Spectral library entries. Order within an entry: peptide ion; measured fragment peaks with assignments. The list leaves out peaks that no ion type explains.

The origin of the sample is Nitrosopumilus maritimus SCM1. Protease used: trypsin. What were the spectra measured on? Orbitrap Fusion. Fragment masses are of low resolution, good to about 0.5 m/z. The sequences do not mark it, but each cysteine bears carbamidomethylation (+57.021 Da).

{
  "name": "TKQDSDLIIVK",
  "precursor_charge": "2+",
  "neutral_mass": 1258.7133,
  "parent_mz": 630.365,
  "mz_values": [129.2,1030.6,902.5,230.2,147.1,787.5,1031.7,246.2,621.5,1014.6,901.5,1013.6,1113.6,358.3,359.3,212.2,903.6,228.2,1015.6,585.4,579.9,884.5,472.5,1012.7,340.2,1114.6],
  "intensity_values": [100,52,45,44,43,35,33,30,23,22,21,20,17,17,16,14,14,14,11,11,10,9,8,8,8,7],
  "annotation": ["y1-H2O","y9","y8","b2","y1","y7","y9 13C","y2","precursor-H2O++","b9","b8","y9-NH3","b10","b3","y3","b2-H2O","y8 13C","y2-H2O","b9 13C","y5","y10++","b8-NH3 or y8-H2O","y4","y9-H2O","b3-H2O","b10 13C"]
}
Estimated probability: 99%